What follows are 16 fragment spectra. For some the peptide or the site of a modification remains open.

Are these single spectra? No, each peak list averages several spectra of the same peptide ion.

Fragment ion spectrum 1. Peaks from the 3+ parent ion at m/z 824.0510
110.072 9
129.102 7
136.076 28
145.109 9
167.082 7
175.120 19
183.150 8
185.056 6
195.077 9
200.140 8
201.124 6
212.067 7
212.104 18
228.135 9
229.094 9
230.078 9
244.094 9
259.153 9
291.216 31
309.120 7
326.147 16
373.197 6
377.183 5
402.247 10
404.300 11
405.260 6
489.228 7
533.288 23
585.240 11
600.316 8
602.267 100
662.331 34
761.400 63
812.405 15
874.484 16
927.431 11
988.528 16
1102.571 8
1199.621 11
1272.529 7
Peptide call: [iTRAQ4plex]-NNDNPIDDDNPNNIVEMNLR
Match confidence: almost certain, 99%
Formula: C97[13C]3H160N31[15N]O39S | Intensity explained: 72% | Residues the ladder does not order: D3-N4, P5-I6, D8-N10, N18-L19
Ions assigned:
110.072 9 ?
129.102 7 ?
136.076 28 ?
145.109 9 intact tag
167.082 7 ?
175.120 19 y1
183.150 8 ?
185.056 6 ?
195.077 9 ?
200.140 8 internal NI-CO
201.124 6 ?
212.067 7 ?
212.104 18 internal NP
228.135 9 internal NI
229.094 9 internal NN
230.078 9 internal ND
244.094 9 ?
259.153 9 b1
291.216 31 ?
309.120 7 ?
326.147 16 internal NPN
373.197 6 b2
377.183 5 ?
402.247 10 y3
404.300 11 ?
405.260 6 ?
489.228 7 ?
533.288 23 y4
585.240 11 b4-NH3
600.316 8 y10 2+
602.267 100 b4
662.331 34 y5
761.400 63 y6
812.405 15 b6
874.484 16 y7
927.431 11 b7
988.528 16 y8
1102.571 8 y9
1199.621 11 y10
1272.529 7 ?

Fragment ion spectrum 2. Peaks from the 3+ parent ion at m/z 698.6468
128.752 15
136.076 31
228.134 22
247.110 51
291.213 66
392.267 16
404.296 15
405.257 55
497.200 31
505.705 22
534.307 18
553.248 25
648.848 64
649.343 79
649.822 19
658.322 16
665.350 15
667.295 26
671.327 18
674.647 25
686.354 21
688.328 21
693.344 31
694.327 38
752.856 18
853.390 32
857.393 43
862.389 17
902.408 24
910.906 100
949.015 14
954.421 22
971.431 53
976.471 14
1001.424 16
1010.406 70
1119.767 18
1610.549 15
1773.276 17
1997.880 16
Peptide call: [iTRAQ4plex]-NMYNNNDINYC[Carbamidomethyl]ENK[iTRAQ4plex]
Match confidence: almost certain, 99%
Formula: C81[13C]6H132N24[15N]2O30S2 | Intensity explained: 33% | Residues the ladder does not order: N1-Y3, N5-D7, C11-E12
Ions assigned:
128.752 15 ?
136.076 31 immonium Y
228.134 22 ?
247.110 51 ?
291.213 66 y1
392.267 16 ?
404.296 15 ?
405.257 55 y2
497.200 31 ?
505.705 22 ?
534.307 18 ?
553.248 25 b3
648.848 64 ?
649.343 79 ?
649.822 19 ?
658.322 16 ?
665.350 15 ?
667.295 26 b4
671.327 18 ?
674.647 25 ?
686.354 21 ?
688.328 21 ?
693.344 31 ?
694.327 38 y4
752.856 18 ?
853.390 32 ?
857.393 43 y5
862.389 17 ?
902.408 24 ?
910.906 100 ?
949.015 14 ?
954.421 22 ?
971.431 53 y6
976.471 14 ?
1001.424 16 ?
1010.406 70 b7
1119.767 18 ?
1610.549 15 ?
1773.276 17 ?
1997.880 16 ?

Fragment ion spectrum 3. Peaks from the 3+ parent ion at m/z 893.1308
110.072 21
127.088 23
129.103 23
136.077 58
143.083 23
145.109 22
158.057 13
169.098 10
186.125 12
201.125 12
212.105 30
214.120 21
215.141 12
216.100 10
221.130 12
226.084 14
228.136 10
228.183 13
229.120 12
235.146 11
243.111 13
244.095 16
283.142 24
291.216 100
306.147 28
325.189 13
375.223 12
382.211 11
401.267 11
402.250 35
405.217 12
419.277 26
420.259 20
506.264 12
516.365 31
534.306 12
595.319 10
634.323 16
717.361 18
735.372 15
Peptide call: [iTRAQ4plex]-MVMQTIQNVVNELGVDDIDQK[iTRAQ4plex]
Match confidence: highly likely, 90%
Formula: C108[13C]6H193N29[15N]2O38S2 | Intensity explained: 35% | Residues the ladder does not order: M1-V2, I6-I18
Ions assigned:
110.072 21 ?
127.088 23 ?
129.103 23 ?
136.077 58 ?
143.083 23 ?
145.109 22 intact tag
158.057 13 ?
169.098 10 ?
186.125 12 ?
201.125 12 ?
212.105 30 ?
214.120 21 ?
215.141 12 ?
216.100 10 ?
221.130 12 ?
226.084 14 ?
228.136 10 ?
228.183 13 ?
229.120 12 ?
235.146 11 ?
243.111 13 ?
244.095 16 ?
283.142 24 ?
291.216 100 y1
306.147 28 ?
325.189 13 ?
375.223 12 b2
382.211 11 ?
401.267 11 y2-H2O
402.250 35 y2-NH3
405.217 12 ?
419.277 26 y2
420.259 20 ?
506.264 12 b3
516.365 31 ?
534.306 12 y3
595.319 10 ?
634.323 16 b4
717.361 18 b5-H2O
735.372 15 b5

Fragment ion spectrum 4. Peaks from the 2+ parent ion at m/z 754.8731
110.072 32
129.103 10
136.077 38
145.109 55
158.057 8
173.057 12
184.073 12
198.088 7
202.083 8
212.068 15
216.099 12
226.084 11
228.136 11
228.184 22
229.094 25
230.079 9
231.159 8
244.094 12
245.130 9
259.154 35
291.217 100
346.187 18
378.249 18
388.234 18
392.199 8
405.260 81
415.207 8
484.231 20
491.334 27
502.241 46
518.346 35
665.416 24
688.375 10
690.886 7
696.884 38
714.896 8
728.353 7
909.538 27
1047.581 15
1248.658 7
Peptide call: [iTRAQ4plex]-NSSS[Phospho]PFFINK[iTRAQ4plex]
Match confidence: more likely than not, 65%
Also possible: [iTRAQ4plex]-NSS[Phospho]SPFFINK[iTRAQ4plex] [less likely, 35%]
Ions assigned under the best match:
110.072 32 ?
129.103 10 ?
136.077 38 ?
145.109 55 intact tag
158.057 8 ?
173.057 12 ?
184.073 12 ?
198.088 7 ?
202.083 8 ?
212.068 15 ?
216.099 12 ?
226.084 11 ?
228.136 11 internal IN
228.184 22 ?
229.094 25 ?
230.079 9 ?
231.159 8 a1
244.094 12 ?
245.130 9 internal PF
259.154 35 b1
291.217 100 y1
346.187 18 b2
378.249 18 ?
388.234 18 y2-NH3
392.199 8 internal PFF
405.260 81 y2
415.207 8 b3-H2O
484.231 20 ?
491.334 27 ?
502.241 46 b4-H3PO4
518.346 35 y3
665.416 24 y4
688.375 10 ?
690.886 7 ?
696.884 38 ?
714.896 8 ?
728.353 7 ?
909.538 27 y6
1047.581 15 ?
1248.658 7 ?

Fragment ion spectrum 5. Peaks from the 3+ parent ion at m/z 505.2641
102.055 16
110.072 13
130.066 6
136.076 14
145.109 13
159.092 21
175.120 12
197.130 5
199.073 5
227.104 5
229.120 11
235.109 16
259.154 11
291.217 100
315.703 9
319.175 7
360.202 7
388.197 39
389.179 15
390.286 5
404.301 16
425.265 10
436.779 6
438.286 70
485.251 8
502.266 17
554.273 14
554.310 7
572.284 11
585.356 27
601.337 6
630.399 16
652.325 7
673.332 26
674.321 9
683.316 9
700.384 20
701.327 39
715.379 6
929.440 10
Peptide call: [iTRAQ4plex]-NEPSEIDFFK[iTRAQ4plex]
Match confidence: almost certain, 99%
Formula: C64[13C]6H104N14[15N]2O21 | Intensity explained: 66% | Residues the ladder does not order: none
Ions assigned:
102.055 16 immonium E
110.072 13 ?
130.066 6 ?
136.076 14 ?
145.109 13 intact tag
159.092 21 ?
175.120 12 ?
197.130 5 ?
199.073 5 ?
227.104 5 internal EP
229.120 11 internal ID
235.109 16 ?
259.154 11 b1
291.217 100 y1
315.703 9 ?
319.175 7 ?
360.202 7 a2
388.197 39 b2
389.179 15 ?
390.286 5 ?
404.301 16 ?
425.265 10 ?
436.779 6 ?
438.286 70 y2
485.251 8 b3
502.266 17 ?
554.273 14 b4-H2O
554.310 7 ?
572.284 11 b4
585.356 27 y3
601.337 6 ?
630.399 16 ?
652.325 7 ?
673.332 26 a5
674.321 9 ?
683.316 9 b5-H2O
700.384 20 y4
701.327 39 b5
715.379 6 ?
929.440 10 b7

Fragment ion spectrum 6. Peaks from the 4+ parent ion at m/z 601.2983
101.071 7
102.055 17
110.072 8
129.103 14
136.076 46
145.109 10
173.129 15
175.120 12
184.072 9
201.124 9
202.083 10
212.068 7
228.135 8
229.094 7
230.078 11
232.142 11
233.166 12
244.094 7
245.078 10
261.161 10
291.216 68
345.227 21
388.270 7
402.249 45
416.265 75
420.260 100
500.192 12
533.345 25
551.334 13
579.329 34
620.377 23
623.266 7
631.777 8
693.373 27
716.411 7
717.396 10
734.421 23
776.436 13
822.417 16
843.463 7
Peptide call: [iTRAQ4plex]-SIAYNENNNDEFLNSIEK[iTRAQ4plex]
Match confidence: almost certain, 99%
Formula: C98[13C]6H160N26[15N]2O37 | Intensity explained: 88% | Residues the ladder does not order: N7-L13
Ions assigned:
101.071 7 ?
102.055 17 immonium E
110.072 8 ?
129.103 14 ?
136.076 46 immonium Y
145.109 10 intact tag
173.129 15 internal SI-CO
175.120 12 ?
184.072 9 internal NS-H2O
201.124 9 internal SI
202.083 10 internal NS
212.068 7 ?
228.135 8 internal LN
229.094 7 internal NN
230.078 11 internal ND
232.142 11 b1
233.166 12 internal FL-CO
244.094 7 internal NE
245.078 10 internal DE
261.161 10 internal FL
291.216 68 y1
345.227 21 b2
388.270 7 a3
402.249 45 y2-H2O
416.265 75 b3
420.260 100 y2
500.192 12 ?
533.345 25 y3
551.334 13 a4
579.329 34 b4
620.377 23 y4
623.266 7 ?
631.777 8 ?
693.373 27 b5
716.411 7 y5-H2O
717.396 10 y5-NH3
734.421 23 y5
776.436 13 ?
822.417 16 b6
843.463 7 ?

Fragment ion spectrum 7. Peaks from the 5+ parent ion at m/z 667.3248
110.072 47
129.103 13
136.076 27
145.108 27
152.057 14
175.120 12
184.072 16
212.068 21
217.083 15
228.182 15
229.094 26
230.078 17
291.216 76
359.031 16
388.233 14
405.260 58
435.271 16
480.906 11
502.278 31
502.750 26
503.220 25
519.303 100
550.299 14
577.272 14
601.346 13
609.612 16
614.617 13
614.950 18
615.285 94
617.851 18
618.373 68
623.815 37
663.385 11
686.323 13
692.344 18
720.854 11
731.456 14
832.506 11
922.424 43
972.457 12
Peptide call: [iTRAQ4plex]-NEDNK[iTRAQ4plex]DLEHGSSNDVNNNTDTLVNNK[iTRAQ4plex]
Match confidence: almost certain, 99%
Formula: C126[13C]9H218N41[15N]3O54 | Intensity explained: 75% | Protein's organism: Plasmodium falciparum | Residues the ladder does not order: N1-D3, N4-D6, L7-E8, S11-D14, V15-N16, N17-D20
Ions assigned:
110.072 47 immonium H
129.103 13 ?
136.076 27 ?
145.108 27 intact tag
152.057 14 ?
175.120 12 ?
184.072 16 ?
212.068 21 ?
217.083 15 internal TD
228.182 15 ?
229.094 26 internal NN
230.078 17 internal DN
291.216 76 y1
359.031 16 ?
388.233 14 y2-NH3
405.260 58 y2
435.271 16 ?
480.906 11 b10 3+
502.278 31 y3-NH3
502.750 26 b6 2+
503.220 25 b3
519.303 100 y3
550.299 14 ?
577.272 14 ?
601.346 13 y4-NH3
609.612 16 ?
614.617 13 ?
614.950 18 ?
615.285 94 b14 3+
617.851 18 ?
618.373 68 y4
623.815 37 b8 2+
663.385 11 ?
686.323 13 b16 3+
692.344 18 b9 2+
720.854 11 b10 2+
731.456 14 y5
832.506 11 y6
922.424 43 b14 2+
972.457 12 ?

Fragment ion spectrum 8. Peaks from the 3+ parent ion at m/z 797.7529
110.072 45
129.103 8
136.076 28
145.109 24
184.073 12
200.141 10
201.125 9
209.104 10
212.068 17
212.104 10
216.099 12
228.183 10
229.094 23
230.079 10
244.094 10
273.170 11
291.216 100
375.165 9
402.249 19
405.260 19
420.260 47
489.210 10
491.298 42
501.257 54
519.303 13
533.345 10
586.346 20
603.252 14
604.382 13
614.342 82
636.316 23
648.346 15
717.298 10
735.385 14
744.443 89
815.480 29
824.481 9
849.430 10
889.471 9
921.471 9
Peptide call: [iTRAQ4plex]-QNNIPIC[Carbamidomethyl]NINNHAPNIEK[iTRAQ4plex]
Match confidence: almost certain, 99%
Formula: C96[13C]6H167N31[15N]2O31S | Intensity explained: 64% | Residues the ladder does not order: P5-I6, C7-H12, P14-N15
Ions assigned:
110.072 45 immonium H
129.103 8 ?
136.076 28 ?
145.109 24 intact tag
184.073 12 ?
200.141 10 ?
201.125 9 ?
209.104 10 internal HA
212.068 17 ?
212.104 10 internal PN
216.099 12 ?
228.183 10 ?
229.094 23 internal NN
230.079 10 ?
244.094 10 ?
273.170 11 b1
291.216 100 y1
375.165 9 ?
402.249 19 y2-H2O
405.260 19 ?
420.260 47 y2
489.210 10 ?
491.298 42 ?
501.257 54 b3
519.303 13 ?
533.345 10 y3
586.346 20 a4
603.252 14 ?
604.382 13 ?
614.342 82 b4
636.316 23 ?
648.346 15 ?
717.298 10 ?
735.385 14 ?
744.443 89 y5
815.480 29 y6
824.481 9 b6
849.430 10 ?
889.471 9 y14 2+
921.471 9 ?

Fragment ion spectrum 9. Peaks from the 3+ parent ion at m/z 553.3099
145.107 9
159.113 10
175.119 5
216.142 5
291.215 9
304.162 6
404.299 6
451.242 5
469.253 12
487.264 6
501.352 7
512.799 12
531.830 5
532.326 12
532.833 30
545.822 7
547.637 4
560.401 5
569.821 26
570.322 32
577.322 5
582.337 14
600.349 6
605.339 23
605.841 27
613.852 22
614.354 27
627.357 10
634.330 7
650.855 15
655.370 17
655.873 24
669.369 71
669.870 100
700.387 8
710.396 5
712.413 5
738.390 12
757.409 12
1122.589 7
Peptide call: [iTRAQ4plex]-NVFETSFELK[iTRAQ4plex]R
Match confidence: highly likely, 90%
Formula: C70[13C]6H120N18[15N]2O21 | Intensity explained: 11% | Protein's organism: Plasmodium falciparum | Residues the ladder does not order: T5-E8, L9-K10
Ions assigned:
145.107 9 intact tag
159.113 10 ?
175.119 5 y1
216.142 5 ?
291.215 9 ?
304.162 6 ?
404.299 6 ?
451.242 5 ?
469.253 12 ?
487.264 6 ?
501.352 7 ?
512.799 12 y7 2+
531.830 5 ?
532.326 12 ?
532.833 30 ?
545.822 7 ?
547.637 4 precursor-NH3 3+
560.401 5 y3
569.821 26 ?
570.322 32 ?
577.322 5 y8 2+
582.337 14 ?
600.349 6 ?
605.339 23 ?
605.841 27 ?
613.852 22 ?
614.354 27 ?
627.357 10 ?
634.330 7 b4
650.855 15 y9 2+
655.370 17 ?
655.873 24 ?
669.369 71 ?
669.870 100 ?
700.387 8 y10 2+
710.396 5 ?
712.413 5 ?
738.390 12 ?
757.409 12 ?
1122.589 7 ?

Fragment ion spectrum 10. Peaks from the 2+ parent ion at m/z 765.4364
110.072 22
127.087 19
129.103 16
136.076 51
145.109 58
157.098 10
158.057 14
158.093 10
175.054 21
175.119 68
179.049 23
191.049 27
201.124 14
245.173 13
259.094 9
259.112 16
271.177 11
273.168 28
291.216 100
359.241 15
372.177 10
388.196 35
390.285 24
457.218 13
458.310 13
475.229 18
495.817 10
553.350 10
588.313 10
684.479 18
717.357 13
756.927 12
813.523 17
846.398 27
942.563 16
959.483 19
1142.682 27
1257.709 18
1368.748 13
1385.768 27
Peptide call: [iTRAQ4plex]-QDSLEELIVAIR
Match confidence: almost certain, 99%
Formula: C64[13C]3H116N17[15N]O22 | Intensity explained: 55% | Residues the ladder does not order: A10-I11
Ions assigned:
110.072 22 ?
127.087 19 ?
129.103 16 ?
136.076 51 ?
145.109 58 intact tag
157.098 10 ?
158.057 14 ?
158.093 10 y1-NH3
175.054 21 ?
175.119 68 y1
179.049 23 ?
191.049 27 ?
201.124 14 internal SL
245.173 13 a1
259.094 9 internal EE
259.112 16 ?
271.177 11 y2-NH3
273.168 28 b1
291.216 100 ?
359.241 15 y3
372.177 10 internal LEE
388.196 35 b2
390.285 24 ?
457.218 13 b3-H2O
458.310 13 y4
475.229 18 b3
495.817 10 ?
553.350 10 ?
588.313 10 b4
684.479 18 y6
717.357 13 b5
756.927 12 precursor-NH3 2+
813.523 17 y7
846.398 27 b6
942.563 16 y8
959.483 19 b7
1142.682 27 y10
1257.709 18 y11
1368.748 13 ?
1385.768 27 ?

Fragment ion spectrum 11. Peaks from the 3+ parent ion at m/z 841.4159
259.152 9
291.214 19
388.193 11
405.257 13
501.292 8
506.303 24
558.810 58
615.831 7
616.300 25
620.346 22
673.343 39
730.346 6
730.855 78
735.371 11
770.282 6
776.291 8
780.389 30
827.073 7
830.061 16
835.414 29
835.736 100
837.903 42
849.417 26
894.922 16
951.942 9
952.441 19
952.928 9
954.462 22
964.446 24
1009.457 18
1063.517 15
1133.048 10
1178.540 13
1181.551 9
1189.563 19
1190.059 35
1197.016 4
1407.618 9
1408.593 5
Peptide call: [iTRAQ4plex]-NEIDK[iTRAQ4plex]LDNDDVDNNNTNK[iTRAQ4plex]
Match confidence: almost certain, 99%
Formula: C94[13C]9H168N29[15N]3O41 | Intensity explained: 67% | Residues the ladder does not order: I3-D4, K5-D7
Ions assigned:
259.152 9 b1
291.214 19 y1
388.193 11 b2
405.257 13 y2
501.292 8 ?
506.303 24 y3
558.810 58 b7 2+
615.831 7 b8 2+
616.300 25 b4
620.346 22 y4
673.343 39 b9 2+
730.346 6 ?
730.855 78 b10 2+
735.371 11 ?
770.282 6 ?
776.291 8 ?
780.389 30 b11 2+
827.073 7 ?
830.061 16 ?
835.414 29 precursor-H2O 3+
835.736 100 precursor-NH3 3+
837.903 42 b12 2+
849.417 26 ?
894.922 16 b13 2+
951.942 9 b14 2+
952.441 19 b14 2+ M+1
952.928 9 b14 2+ M+2
954.462 22 ?
964.446 24 ?
1009.457 18 ?
1063.517 15 ?
1133.048 10 ?
1178.540 13 ?
1181.551 9 ?
1189.563 19 ?
1190.059 35 ?
1197.016 4 ?
1407.618 9 ?
1408.593 5 ?

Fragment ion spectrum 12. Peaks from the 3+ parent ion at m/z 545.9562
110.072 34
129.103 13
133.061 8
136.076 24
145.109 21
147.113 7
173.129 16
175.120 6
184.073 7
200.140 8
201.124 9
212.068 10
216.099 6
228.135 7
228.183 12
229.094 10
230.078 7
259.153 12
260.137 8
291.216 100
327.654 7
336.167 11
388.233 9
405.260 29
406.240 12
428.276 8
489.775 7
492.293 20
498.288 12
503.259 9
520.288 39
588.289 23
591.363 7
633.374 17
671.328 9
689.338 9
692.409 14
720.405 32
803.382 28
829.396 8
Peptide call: [iTRAQ4plex]-NTNNTNISLNDK[iTRAQ4plex]
Match confidence: almost certain, 99%
Formula: C61[13C]6H114N20[15N]2O25 | Intensity explained: 60% | Residues the ladder does not order: T2-N4
Ions assigned:
110.072 34 ?
129.103 13 ?
133.061 8 ?
136.076 24 ?
145.109 21 intact tag
147.113 7 ?
173.129 16 internal IS-CO
175.120 6 ?
184.073 7 ?
200.140 8 internal NI-CO
201.124 9 internal IS
212.068 10 ?
216.099 6 internal TN
228.135 7 internal NI
228.183 12 ?
229.094 10 internal NN
230.078 7 internal ND
259.153 12 b1
260.137 8 ?
291.216 100 y1
327.654 7 ?
336.167 11 ?
388.233 9 y2-H2O
405.260 29 ?
406.240 12 y2
428.276 8 ?
489.775 7 ?
492.293 20 ?
498.288 12 ?
503.259 9 y3-NH3
520.288 39 y3
588.289 23 b4
591.363 7 ?
633.374 17 y4
671.328 9 b5-H2O
689.338 9 b5
692.409 14 ?
720.405 32 y5
803.382 28 b6
829.396 8 ?

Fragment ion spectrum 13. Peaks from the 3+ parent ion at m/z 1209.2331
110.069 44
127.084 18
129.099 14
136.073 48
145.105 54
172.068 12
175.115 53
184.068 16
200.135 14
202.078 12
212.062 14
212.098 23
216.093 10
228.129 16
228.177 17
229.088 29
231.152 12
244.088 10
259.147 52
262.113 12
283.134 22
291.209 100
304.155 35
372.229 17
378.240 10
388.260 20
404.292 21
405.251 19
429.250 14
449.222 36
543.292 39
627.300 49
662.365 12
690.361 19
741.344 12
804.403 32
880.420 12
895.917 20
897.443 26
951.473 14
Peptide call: [iTRAQ4plex]-NLGNFNFPNANM[Oxidation]NLDFNTTNVTDNRPPEER
Match confidence: highly likely, 90%
Formula: C151[13C]3H233N46[15N]O53S | Intensity explained: 58% | Residues the ladder does not order: P8-D23, N24-R25, P26-E28
Ions assigned:
110.069 44 ?
127.084 18 ?
129.099 14 ?
136.073 48 ?
145.105 54 intact tag
172.068 12 internal GN
175.115 53 y1
184.068 16 ?
200.135 14 internal NL-CO
202.078 12 ?
212.062 14 ?
212.098 23 internal PN
216.093 10 internal NT
228.129 16 internal NL
228.177 17 ?
229.088 29 ?
231.152 12 a1
244.088 10 ?
259.147 52 b1
262.113 12 internal NF
283.134 22 internal PNA
291.209 100 ?
304.155 35 y2
372.229 17 b2
378.240 10 ?
388.260 20 ?
404.292 21 ?
405.251 19 ?
429.250 14 b3
449.222 36 y7 2+
543.292 39 b4
627.300 49 y5
662.365 12 a5
690.361 19 b5
741.344 12 ?
804.403 32 b6
880.420 12 y7-NH3
895.917 20 ?
897.443 26 y7
951.473 14 b7

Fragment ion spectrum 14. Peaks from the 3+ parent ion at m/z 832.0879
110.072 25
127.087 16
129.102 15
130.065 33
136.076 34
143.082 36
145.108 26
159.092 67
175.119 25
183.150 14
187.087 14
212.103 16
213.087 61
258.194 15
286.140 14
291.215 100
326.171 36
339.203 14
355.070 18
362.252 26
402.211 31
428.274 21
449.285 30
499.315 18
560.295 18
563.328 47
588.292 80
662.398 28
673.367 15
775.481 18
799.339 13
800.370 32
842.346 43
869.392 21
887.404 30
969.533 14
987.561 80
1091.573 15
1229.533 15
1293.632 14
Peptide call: [iTRAQ4plex]-QEWPDSWSSFIPDIVNSAK[iTRAQ4plex]
Match confidence: almost certain, 99%
Formula: C109[13C]6H168N26[15N]2O34 | Intensity explained: 63% | Residues the ladder does not order: Q1-E2, P4-D5, W7-I11, P12-D13
Ions assigned:
110.072 25 ?
127.087 16 ?
129.102 15 ?
130.065 33 ?
136.076 34 ?
143.082 36 ?
145.108 26 intact tag
159.092 67 immonium W
175.119 25 ?
183.150 14 ?
187.087 14 ?
212.103 16 ?
213.087 61 internal PD
258.194 15 ?
286.140 14 ?
291.215 100 y1
326.171 36 internal IPD
339.203 14 ?
355.070 18 ?
362.252 26 y2
402.211 31 b2
428.274 21 ?
449.285 30 y3
499.315 18 ?
560.295 18 a3
563.328 47 y4
588.292 80 b3
662.398 28 y5
673.367 15 ?
775.481 18 y6
799.339 13 ?
800.370 32 b5
842.346 43 ?
869.392 21 b6-H2O
887.404 30 b6
969.533 14 ?
987.561 80 y8
1091.573 15 ?
1229.533 15 b9-H2O
1293.632 14 ?

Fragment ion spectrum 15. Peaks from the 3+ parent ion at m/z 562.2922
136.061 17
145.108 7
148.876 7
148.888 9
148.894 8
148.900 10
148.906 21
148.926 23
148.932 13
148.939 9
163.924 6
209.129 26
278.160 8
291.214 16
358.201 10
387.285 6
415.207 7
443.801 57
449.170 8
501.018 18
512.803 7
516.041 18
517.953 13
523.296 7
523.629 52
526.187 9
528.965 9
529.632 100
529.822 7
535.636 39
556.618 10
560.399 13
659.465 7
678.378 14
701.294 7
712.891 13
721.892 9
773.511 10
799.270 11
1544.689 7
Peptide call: [iTRAQ4plex]-SS[Phospho]NNGDINVIK[iTRAQ4plex]R
Match confidence: more likely than not, 80%
Also possible: [iTRAQ4plex]-S[Phospho]SNNGDINVIK[iTRAQ4plex]R [less likely, 15%]
Ions assigned under the best match:
136.061 17 ?
145.108 7 intact tag
148.876 7 ?
148.888 9 ?
148.894 8 ?
148.900 10 ?
148.906 21 ?
148.926 23 ?
148.932 13 ?
148.939 9 ?
163.924 6 ?
209.129 26 ?
278.160 8 ?
291.214 16 ?
358.201 10 ?
387.285 6 ?
415.207 7 b3-H3PO4
443.801 57 y6 2+
449.170 8 ?
501.018 18 ?
512.803 7 ?
516.041 18 ?
517.953 13 ?
523.296 7 ?
523.629 52 ?
526.187 9 ?
528.965 9 ?
529.632 100 precursor-H3PO4 3+
529.822 7 y8 2+
535.636 39 ?
556.618 10 precursor-NH3 3+
560.399 13 y3
659.465 7 y4
678.378 14 y11-H3PO4 2+
701.294 7 b6-H3PO4
712.891 13 ?
721.892 9 ?
773.511 10 y5
799.270 11 b6
1544.689 7 ?

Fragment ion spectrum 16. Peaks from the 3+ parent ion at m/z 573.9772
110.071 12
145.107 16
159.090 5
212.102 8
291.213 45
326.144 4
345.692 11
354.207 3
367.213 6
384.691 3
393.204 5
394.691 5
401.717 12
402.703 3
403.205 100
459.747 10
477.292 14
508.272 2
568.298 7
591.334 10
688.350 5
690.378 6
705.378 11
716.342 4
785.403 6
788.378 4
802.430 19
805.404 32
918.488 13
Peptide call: [iTRAQ4plex]-RFQNDLPNNWK[iTRAQ4plex]
Match confidence: almost certain, 99%
Formula: C72[13C]6H118N22[15N]2O20 | Intensity explained: 92% | Residues the ladder does not order: R1-N4
Ions assigned:
110.071 12 ?
145.107 16 intact tag
159.090 5 immonium W
212.102 8 internal PN
291.213 45 y1
326.144 4 internal PNN
345.692 11 b4 2+
354.207 3 ?
367.213 6 ?
384.691 3 ?
393.204 5 y5-NH3 2+
394.691 5 b5-NH3 2+
401.717 12 y5 2+
402.703 3 ?
403.205 100 b5 2+
459.747 10 b6 2+
477.292 14 y2
508.272 2 b7 2+
568.298 7 precursor-NH3 3+
591.334 10 y3
688.350 5 y4-NH3
690.378 6 b4
705.378 11 y4
716.342 4 ?
785.403 6 y5-NH3
788.378 4 b5-NH3
802.430 19 y5
805.404 32 b5
918.488 13 b6

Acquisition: Species: Plasmodium falciparum. Fragmented using HCD.